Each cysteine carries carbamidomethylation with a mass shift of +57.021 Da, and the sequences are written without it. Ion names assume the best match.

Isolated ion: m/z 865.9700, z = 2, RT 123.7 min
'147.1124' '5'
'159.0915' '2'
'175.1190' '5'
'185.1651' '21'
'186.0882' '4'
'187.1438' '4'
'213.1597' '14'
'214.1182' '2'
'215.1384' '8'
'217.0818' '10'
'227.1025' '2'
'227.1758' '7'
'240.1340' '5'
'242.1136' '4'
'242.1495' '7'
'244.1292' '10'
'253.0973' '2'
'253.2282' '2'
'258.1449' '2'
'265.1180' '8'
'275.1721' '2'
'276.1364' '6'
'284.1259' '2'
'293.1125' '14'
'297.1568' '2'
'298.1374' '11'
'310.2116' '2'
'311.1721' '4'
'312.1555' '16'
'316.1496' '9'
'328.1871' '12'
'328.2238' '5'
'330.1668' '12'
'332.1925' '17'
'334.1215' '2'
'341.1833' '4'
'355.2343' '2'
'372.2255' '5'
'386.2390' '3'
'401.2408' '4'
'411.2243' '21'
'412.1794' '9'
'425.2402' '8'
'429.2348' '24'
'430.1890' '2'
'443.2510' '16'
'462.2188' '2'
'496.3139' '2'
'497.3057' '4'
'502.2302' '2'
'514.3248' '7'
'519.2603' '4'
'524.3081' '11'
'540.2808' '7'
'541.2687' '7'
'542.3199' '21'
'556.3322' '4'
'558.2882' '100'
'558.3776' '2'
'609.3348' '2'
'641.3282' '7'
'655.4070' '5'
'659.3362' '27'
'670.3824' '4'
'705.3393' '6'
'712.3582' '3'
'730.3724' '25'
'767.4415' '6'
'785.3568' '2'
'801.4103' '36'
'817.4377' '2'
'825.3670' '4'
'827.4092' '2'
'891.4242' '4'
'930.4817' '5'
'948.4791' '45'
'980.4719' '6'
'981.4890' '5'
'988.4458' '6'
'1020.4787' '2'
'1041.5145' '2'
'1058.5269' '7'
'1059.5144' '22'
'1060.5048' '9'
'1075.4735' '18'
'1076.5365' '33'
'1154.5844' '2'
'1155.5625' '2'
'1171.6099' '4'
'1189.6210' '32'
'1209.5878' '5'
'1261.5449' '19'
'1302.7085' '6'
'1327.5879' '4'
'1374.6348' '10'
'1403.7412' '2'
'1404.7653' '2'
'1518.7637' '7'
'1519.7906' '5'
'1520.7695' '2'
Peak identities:
y1 147.1124
y2 275.1721
y3 332.1925
y5 558.2882
y6 659.3362
y7 730.3724
y8 801.4103
y9 948.4791
y10 1076.5365
y11 1189.6210
y12 1302.7085
y13 1403.7412
b2 213.1597
b3 328.1871
b4 429.2348
b5 542.3199
b6 655.4070
y2-NH3 258.1449
y5-H2O 540.2808
y6-H2O 641.3282
y7-H2O 712.3582
y10-H2O 1058.5269
y10-NH3 1059.5144
y11-H2O 1171.6099
b4-H2O 411.2243
b5-H2O 524.3081
a2 185.1651
a4 401.2408
a5 514.3248
GQ internal 186.0882
TL-CO internal 187.1438
TL internal 215.1384
DT internal 217.0818
PE internal 227.1025
LL internal 227.1758
LQ internal 242.1495
AAT internal 244.1292
QF internal 276.1364
PEG internal 284.1259
VDT-H2O internal 298.1374
TLL-H2O internal 310.2116
DTL-H2O internal 312.1555
VDT internal 316.1496
TLL internal 328.2238
DTL internal 330.1668
AATP internal 341.1833
LLQ internal 355.2343
PEGQ internal 412.1794
DTLL internal 443.2510
Putative IDs: {"IVDTLLQFAATPEGQK": 0.99}
Mods: none; Formula: C78H127N19O25; Calculated monoisotopic mass: 1729.9251 Da; Precursor mass error: +0.2 ppm; Intensity explained: 74%; Bonds covered: 13 of 15; Protein: Phosphonates-binding protein (B9G79_03830, A0A1Z3N5L2); Taxon: Bdellovibrio bacteriovorus; Observed mass: 1729.925 Da

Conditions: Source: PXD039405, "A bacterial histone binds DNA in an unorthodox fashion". Sample details: organism: Bdellovibrio bacteriovorus; material: cells; extract: whole cell extract; method: Q Exactive, HCD, 120 min gradient. The digest was prepared with trypsin. The experiment used HCD for fragmentation.